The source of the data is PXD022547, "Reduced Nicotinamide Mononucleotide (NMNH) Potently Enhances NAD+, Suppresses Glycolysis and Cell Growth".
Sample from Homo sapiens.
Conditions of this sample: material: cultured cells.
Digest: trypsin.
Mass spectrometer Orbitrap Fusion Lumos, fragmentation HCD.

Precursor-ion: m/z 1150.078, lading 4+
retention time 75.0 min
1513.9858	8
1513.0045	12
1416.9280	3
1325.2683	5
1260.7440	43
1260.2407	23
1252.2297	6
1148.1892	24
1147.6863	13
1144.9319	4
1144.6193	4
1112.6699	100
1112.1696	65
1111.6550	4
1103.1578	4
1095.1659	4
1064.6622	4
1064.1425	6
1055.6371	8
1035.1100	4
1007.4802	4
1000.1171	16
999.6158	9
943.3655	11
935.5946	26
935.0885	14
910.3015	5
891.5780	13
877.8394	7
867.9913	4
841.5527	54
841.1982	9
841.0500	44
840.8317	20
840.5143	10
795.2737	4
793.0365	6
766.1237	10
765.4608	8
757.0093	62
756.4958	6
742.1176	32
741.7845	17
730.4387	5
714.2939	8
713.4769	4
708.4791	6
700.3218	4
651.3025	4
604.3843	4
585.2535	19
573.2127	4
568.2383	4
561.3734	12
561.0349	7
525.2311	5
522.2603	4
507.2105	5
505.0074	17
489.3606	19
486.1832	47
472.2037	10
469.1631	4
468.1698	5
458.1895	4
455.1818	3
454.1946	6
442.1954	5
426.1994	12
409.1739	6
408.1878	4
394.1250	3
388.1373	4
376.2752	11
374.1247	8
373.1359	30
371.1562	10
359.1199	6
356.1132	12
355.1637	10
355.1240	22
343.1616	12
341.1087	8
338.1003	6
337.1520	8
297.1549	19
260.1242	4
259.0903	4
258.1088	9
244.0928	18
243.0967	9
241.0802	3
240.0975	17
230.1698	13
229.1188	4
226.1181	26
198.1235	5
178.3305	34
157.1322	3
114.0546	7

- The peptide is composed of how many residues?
  The peptide has 34 residues.

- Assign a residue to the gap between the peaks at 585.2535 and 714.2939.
  Difference 129.0404, in line with glutamate (E) (residue mass 129.0426).

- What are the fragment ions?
    376.28 y1
  489.36 y2
  604.38 y3
  708.48 y6 2+
  1513.00 y7
  757.01 y7 2+
  505.01 y7 3+
  841.05 y9 2+
  561.03 y9 3+
  891.58 y10 2+
  935.09 y11 2+
  999.62 y12 2+
  1112.17 y14 2+
  741.78 y14 3+
  1147.69 y15 2+
  765.46 y15 3+
  1260.24 y17 2+
  114.05 b1
  243.10 b2
  371.16 b3
  486.18 b4
  585.25 b5
  714.29 b6
  943.37 b8
  1103.16 y14-H2O 2+
  468.17 b4-H2O
  469.16 b4-NH3
  343.16 a3
  458.19 a4
  297.15 int(PQA)
  337.15 int(EPQ-H2O)
  341.11 int(END-H2O)
  355.12 int(EQD-H2O)
  355.16 int(EPQ)
  359.12 int(END)
  373.14 int(EQD)
  388.14 int(EEE)
  394.13 int(DYD)
  426.20 int(EPQA)
  442.20 int(PQES)
  472.20 int(EQDV)
  507.21 int(LDYD)
  230.17 tag ion
  561.37 y9 3+ isotope
  742.12 y14 3+ isotope
  841.55 y9 2+ isotope
  935.59 y11 2+ isotope
  1000.12 y12 2+ isotope
  1112.67 y14 2+ isotope
  1148.19 y15 2+ isotope
  1260.74 y17 2+ isotope

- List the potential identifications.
  [Acetyl]-AEQDVENDLLDYDEEEEPQAPQESTPAPPK[TMT6plex]K[TMT6plex]DIK[TMT6plex], secure

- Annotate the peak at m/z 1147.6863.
  The peak at m/z 1147.6863 is the ion y15 2+, which here means the last 15 residues (APQESTPAPPKKDIK), charge 2+.

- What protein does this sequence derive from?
  ATP-dependent RNA helicase DDX39A (DDX39A, O00148), residues 2 to 35.

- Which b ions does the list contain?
  b1, b2, b3, b4, b5, b6 and b8.

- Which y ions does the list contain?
  y1, y2, y3, y6, y7, y9, y10, y11, y12, y14, y15 and y17.